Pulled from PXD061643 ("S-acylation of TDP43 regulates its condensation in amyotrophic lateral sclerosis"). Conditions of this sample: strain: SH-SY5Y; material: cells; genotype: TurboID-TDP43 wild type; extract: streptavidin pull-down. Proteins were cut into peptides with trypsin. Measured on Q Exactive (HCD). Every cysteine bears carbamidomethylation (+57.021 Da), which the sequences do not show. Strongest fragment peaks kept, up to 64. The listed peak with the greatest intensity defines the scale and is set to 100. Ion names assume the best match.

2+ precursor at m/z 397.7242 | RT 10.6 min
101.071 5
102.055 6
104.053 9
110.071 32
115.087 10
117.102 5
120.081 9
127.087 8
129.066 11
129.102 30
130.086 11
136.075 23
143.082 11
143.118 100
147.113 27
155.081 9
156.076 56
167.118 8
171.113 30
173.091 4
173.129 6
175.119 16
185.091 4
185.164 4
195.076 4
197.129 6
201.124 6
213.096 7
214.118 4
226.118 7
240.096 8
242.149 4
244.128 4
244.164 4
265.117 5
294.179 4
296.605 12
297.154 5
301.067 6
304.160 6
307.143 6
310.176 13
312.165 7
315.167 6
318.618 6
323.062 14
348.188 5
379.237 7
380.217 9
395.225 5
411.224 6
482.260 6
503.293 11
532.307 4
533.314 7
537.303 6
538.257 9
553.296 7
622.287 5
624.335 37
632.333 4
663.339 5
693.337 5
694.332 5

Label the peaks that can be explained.
147.113 [y1], 310.176 [y2], 411.224 [y3], 482.260 [y4], 553.296 [y5], 624.335 [y6], 171.113 [b2], 242.149 [b3], 129.102 [y1-H2O], 130.086 [y1-NH3], 304.160 [y6-NH3 2+], 143.118 [a2], 214.118 [internal-AAA], 226.118 [internal-AAT-H2O], 244.128 [internal-AAT], 315.167 [internal-AAAT], 136.075 [immonium Y]

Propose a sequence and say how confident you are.
AVAAATYK
Conf.: secure, 99%
Lower-ranked matches: none found

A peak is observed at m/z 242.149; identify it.
The ion b3 gives the peak at m/z 242.149; it corresponds to the first 3 residues (AVA), charge 1+.

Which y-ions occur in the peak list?
y1, y2, y3, y4, y5 and y6.